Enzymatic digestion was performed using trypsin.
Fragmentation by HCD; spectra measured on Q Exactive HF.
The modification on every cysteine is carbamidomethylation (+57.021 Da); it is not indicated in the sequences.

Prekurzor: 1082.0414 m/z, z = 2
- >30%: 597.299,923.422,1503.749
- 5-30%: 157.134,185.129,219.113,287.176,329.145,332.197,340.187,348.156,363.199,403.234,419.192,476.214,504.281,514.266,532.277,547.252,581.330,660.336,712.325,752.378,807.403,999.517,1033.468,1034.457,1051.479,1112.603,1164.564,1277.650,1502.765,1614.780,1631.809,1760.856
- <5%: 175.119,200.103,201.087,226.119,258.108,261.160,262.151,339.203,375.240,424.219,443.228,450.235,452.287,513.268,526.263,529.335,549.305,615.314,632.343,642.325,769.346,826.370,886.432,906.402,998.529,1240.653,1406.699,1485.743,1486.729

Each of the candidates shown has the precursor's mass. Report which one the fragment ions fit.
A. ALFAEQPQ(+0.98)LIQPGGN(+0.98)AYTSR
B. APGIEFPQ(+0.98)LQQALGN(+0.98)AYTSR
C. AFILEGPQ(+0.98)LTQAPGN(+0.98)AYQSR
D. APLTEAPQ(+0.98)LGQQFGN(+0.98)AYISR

Option: A; peptide: ALFAEQPQ(+0.98)LIQPGGN(+0.98)AYTSR. How many b and y ions match? 26 for A, 10 for B, 4 for C and 3 for D.

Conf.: high, 99%
Ions assigned:
  157.134 a2
  175.119 y1
  185.129 b2
  201.087 int. AE
  219.113 int. FA
  226.119 int. QP
  258.108 int. EQ
  261.160 int. LF
  262.151 y2
  329.145 int. AEQ
  332.197 b3
  339.203 int. IQP
  340.187 int. PQ(+0.98)L
  348.156 int. FAE
  363.199 y3
  375.240 a4
  403.234 b4
  452.287 int. LIQP
  476.214 int. FAEQ
  504.281 a5
  514.266 b5-H2O
  526.263 y4
  532.277 b5
  581.330 int. PQ(+0.98)LIQ
  597.299 y5
  632.343 a6
  642.325 b6-H2O
  660.336 b6
  712.325 y6
  752.378 y14++
  769.346 y7
  807.403 y15-H2O++
  826.370 y8
  886.432 b8
  906.402 y9-NH3
  923.422 y9
  999.517 b9
  1033.468 y10-H2O
  1034.457 y10-NH3
  1051.479 y10
  1112.603 b10
  1164.564 y11
  1240.653 b11
  1277.650 y12
  1406.699 y13
  1485.743 y14-H2O
  1486.729 y14-NH3
  1503.749 y14
  1614.780 y15-NH3
  1631.809 y15
  1760.856 y16